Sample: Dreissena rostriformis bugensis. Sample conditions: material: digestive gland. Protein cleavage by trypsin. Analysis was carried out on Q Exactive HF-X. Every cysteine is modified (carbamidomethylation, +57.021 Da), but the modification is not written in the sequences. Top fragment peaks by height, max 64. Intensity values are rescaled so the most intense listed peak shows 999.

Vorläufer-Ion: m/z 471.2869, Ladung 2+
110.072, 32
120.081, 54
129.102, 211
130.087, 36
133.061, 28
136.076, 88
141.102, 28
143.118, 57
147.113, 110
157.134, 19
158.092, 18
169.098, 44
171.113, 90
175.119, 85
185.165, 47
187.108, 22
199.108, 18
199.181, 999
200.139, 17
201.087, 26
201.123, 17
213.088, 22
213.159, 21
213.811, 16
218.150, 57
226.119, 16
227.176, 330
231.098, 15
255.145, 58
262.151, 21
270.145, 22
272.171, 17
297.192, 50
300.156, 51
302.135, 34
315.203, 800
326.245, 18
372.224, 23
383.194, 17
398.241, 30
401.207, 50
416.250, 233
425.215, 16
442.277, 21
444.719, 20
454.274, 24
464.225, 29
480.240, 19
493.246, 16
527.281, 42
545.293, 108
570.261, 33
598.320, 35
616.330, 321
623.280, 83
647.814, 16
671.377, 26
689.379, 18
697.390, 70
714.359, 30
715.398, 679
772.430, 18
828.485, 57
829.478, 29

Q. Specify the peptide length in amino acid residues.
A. Residues: 9.

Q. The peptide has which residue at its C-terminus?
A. Lysine, written K.

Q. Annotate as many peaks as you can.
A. y(1) +K 147.113, y(2) +A 218.150, y(3) +P 315.203, y(4) +T 416.250, y(5) +E 545.293, y(6) +A 616.330, y(7) +V 715.398, y(8) +I 828.485, b(2) +LI 227.176, b(3) +V 326.245, y(1)-H2O 129.102, y(1)-NH3 130.087, y(2)-H2O 200.139, y(2)-NH3 201.123, y(3)-H2O 297.192, y(4)-H2O 398.241, y(5)-H2O 527.281, y(6)-H2O 598.320, y(6)-NH3++ 300.156, y(7)-H2O 697.390, a(2) 199.181, PA-CO internal 141.102, VA-CO internal 143.118, PA internal 169.098, VA internal 171.113, IV-CO internal 185.165, TP internal 199.108, AE internal 201.087, ET-H2O internal 213.088, IV internal 213.159, ET internal 231.098, TPA internal 270.145, AET internal 302.135

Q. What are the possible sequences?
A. LIVAETPAK
Confidence: 0.99